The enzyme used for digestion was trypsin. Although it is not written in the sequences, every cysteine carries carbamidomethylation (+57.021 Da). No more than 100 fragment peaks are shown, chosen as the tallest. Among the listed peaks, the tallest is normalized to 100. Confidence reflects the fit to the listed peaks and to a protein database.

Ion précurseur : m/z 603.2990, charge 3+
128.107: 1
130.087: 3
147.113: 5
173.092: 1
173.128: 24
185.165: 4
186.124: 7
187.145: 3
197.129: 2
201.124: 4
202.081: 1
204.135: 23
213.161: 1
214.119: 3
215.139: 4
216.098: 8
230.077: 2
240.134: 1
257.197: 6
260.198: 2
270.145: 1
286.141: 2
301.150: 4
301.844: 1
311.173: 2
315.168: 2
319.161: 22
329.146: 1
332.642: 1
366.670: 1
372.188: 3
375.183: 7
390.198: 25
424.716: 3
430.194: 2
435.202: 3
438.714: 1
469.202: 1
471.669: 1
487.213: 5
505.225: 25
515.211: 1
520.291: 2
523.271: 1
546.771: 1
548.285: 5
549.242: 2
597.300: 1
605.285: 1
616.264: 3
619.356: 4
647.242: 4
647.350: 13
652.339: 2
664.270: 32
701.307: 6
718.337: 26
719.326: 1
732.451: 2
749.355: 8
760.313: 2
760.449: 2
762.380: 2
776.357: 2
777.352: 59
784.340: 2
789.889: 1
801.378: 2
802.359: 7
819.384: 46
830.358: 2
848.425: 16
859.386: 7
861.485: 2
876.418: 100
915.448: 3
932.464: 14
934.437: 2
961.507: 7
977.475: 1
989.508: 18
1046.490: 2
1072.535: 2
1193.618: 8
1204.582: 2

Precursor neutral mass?
The neutral mass is 1806.875 Da, from (m/z − 1.00728) × 3.

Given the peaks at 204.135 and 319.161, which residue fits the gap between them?
It works out to 115.026, which fits asparagine (N) with deamidation (residue mass 115.027).

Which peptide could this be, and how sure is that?
NDYRDIVITNVDAN(deam)GK
Match confidence: 99%

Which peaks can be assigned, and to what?
876.418,b7+
777.352,b6+
819.384,y8+
664.270,b5+
718.337,y7+
505.225,y5+
390.198,y4+
204.135,y2+
319.161,y3+
989.508,b8+
848.425,a7+
932.464,y9+
216.098,int TN
749.355,a6+
186.124,y2-H2O+
859.386,b7-NH3+
961.507,a8+
802.359,y8-NH3+
701.307,y7-NH3+
487.213,y5-H2O+
147.113,y1+
548.285,int YRDI
301.150,y3-H2O+
185.165,int IV-CO
215.139,int IT
647.242,b5-NH3+
372.188,y4-H2O+
214.119,int NV
187.145,int IT-CO
130.087,y1-NH3+
435.202,int DYR
915.448,y9-NH3+
230.077,b2+
286.141,int VDA
1072.535,b9-H2O+
197.129,int IT-H2O
315.168,int TNV
652.339,b11++
430.194,int TNVD
801.378,y8-H2O+
549.242,b4+
332.642,b5++
329.146,int NVD
213.161,int IV
438.714,b7++
202.081,a2+
597.300,p-H2O+++

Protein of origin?
Probable endonuclease LCL3 (SMACR_05033, A0A8S9A2R0), residues 645 to 660.

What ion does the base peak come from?
At m/z 876.418 the ion is b7+, which denotes the first 7 residues (NDYRDIV), charge 1+.